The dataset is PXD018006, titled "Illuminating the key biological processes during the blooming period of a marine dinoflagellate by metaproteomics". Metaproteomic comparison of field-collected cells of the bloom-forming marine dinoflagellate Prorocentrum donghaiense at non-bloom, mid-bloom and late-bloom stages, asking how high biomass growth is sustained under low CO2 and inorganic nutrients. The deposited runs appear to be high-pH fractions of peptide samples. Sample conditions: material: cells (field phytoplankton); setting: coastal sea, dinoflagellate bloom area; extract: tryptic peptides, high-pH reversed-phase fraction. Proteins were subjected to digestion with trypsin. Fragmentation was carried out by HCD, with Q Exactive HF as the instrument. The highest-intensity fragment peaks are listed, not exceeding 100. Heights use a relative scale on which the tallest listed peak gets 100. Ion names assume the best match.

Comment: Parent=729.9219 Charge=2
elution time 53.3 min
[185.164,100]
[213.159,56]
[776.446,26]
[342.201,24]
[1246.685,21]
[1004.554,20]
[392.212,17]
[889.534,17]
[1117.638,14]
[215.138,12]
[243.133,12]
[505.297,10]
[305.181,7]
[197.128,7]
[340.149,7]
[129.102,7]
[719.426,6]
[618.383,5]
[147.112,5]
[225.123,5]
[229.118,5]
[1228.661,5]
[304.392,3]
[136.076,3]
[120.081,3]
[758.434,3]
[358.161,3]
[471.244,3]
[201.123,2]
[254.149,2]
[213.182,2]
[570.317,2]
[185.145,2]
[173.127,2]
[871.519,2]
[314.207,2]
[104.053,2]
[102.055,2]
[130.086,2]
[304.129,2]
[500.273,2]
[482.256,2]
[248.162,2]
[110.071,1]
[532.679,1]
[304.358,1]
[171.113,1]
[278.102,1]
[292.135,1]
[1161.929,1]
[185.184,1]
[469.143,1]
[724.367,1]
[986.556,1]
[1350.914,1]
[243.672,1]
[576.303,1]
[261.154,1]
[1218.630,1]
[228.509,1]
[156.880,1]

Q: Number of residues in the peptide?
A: It contains 14 residues.

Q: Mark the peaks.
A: y1 +K (147.11); y2 +T (248.16); y3 +G (305.18); y4 +S (392.21); y5 +L (505.30); y6 +L (618.38); y7 +T (719.43); y8 +G (776.45); y9 +L (889.53); y10 +D (1004.55); y11 +L (1117.64); y12 +E (1246.69); b2 +VI (213.16); b3 +E (342.20); b5 +LD (570.32); y1-H2O (129.10); y1-NH3 (130.09); y8-H2O (758.43); y9-H2O (871.52); y10-H2O (986.56); y12-H2O (1228.66); a2 (185.16); a3 (314.21); int(LG) (171.11); int(LS-CO) (173.13); int(TL-H2O) (197.13); int(LS) (201.12); int(TL) (215.14); int(IE-H2O) (225.12); int(LD) (229.12); int(IE) (243.13); int(ELD-H2O) (340.15); int(ELD) (358.16); int(IELD) (471.24); imm(E) (102.06)

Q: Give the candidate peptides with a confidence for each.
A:
- VIELDLGTLLSGTK | 0.99

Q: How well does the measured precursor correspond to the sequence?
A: The error is -3.3 ppm, given a calculated m/z of 729.9243.

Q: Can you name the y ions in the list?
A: y1, y2, y3, y4, y5, y6, y7, y8, y9, y10, y11 and y12.

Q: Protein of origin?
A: Clp R domain-containing protein (PCOR1329_LOCUS69694, A0ABN9WV57, Prorocentrum cordatum), residues 295 to 308.